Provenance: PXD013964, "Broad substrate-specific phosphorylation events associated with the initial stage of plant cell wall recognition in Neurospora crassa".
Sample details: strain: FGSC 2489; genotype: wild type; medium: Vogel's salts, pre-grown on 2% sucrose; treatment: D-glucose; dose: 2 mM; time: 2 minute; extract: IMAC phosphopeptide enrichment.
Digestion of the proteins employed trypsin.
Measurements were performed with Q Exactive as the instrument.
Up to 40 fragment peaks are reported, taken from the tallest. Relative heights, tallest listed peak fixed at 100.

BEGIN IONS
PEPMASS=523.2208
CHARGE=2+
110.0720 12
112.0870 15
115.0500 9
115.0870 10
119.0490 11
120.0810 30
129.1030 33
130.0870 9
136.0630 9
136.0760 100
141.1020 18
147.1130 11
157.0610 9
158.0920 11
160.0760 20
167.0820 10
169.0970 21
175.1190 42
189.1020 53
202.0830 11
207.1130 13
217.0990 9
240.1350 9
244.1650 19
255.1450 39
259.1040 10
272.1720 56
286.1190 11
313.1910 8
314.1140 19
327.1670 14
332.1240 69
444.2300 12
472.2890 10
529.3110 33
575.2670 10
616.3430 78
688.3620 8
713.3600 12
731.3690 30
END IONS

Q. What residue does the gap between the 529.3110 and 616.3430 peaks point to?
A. The match is serine (S): gap 87.0320, residue mass 87.0320.

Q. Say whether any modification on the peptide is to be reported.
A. Yes, record phosphorylation on S1.

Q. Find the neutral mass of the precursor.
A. Using (m/z − 1.00728) × 2, the mass is 1044.427 Da.

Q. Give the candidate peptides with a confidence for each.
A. S(ph)FDSGSLPR
Conf.: 0.99
Next best: none close

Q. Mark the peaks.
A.
mz,ion
175.12,y1
272.17,y2
472.29,y4
529.31,y5
616.34,y6
731.37,y7
158.09,y1-NH3
255.15,y2-NH3
713.36,y7-H2O
217.10,b2-H3PO4
332.12,b3-H3PO4
112.09,immonium R-NH3
120.08,immonium F